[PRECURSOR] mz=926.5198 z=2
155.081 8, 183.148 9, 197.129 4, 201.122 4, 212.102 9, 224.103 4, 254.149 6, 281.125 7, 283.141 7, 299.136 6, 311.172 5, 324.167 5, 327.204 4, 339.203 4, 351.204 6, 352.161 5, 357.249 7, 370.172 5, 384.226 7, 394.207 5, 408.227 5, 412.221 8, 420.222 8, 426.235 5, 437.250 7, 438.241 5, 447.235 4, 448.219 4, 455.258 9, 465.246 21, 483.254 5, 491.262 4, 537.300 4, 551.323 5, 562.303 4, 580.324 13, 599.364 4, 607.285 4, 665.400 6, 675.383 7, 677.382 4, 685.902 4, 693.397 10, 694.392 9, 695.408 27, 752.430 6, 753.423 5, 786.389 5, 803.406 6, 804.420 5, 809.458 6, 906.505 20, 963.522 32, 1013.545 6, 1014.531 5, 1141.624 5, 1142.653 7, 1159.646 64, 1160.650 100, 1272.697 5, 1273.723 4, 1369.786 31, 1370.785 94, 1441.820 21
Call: GPGSLAPIPVGPGGPPGSPLK - 0.99
Mass error: -0.2 ppm
Intensity explained: 49%
Bonds covered: 12 of 20
Observed mass: 1851.025 Da
Matched peaks: 155.081 -> b2, 197.129 -> int(PV), 201.122 -> int(SL), 212.102 -> b3, 254.149 -> int(PVG), 281.125 -> b4-H2O, 299.136 -> b4, 311.172 -> int(VGPG), 351.204 -> int(PVGP), 357.249 -> y3, 384.226 -> a5, 394.207 -> b5-H2O, 408.227 -> int(PVGPG), 412.221 -> b5, 426.235 -> int(PGSLA), 455.258 -> a6, 465.246 -> b6-H2O, 483.254 -> b6, 562.303 -> b7-H2O, 580.324 -> y13++, 665.400 -> a8, 675.383 -> b8-H2O, 693.397 -> b8, 695.408 -> y7, 752.430 -> y8, 809.458 -> y9, 906.505 -> y10, 963.522 -> y11, 1141.624 -> y13-H2O, 1159.646 -> y13, 1369.786 -> y15

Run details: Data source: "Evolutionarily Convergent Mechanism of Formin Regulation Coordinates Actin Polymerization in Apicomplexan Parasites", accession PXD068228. The sample was prepared from Toxoplasma gondii ME49. Conditions of this sample: strain: ME49; extract: in-gel tryptic digest. Peptides were generated by digestion with trypsin. The mass spectrometer used for acquisition was Orbitrap Eclipse.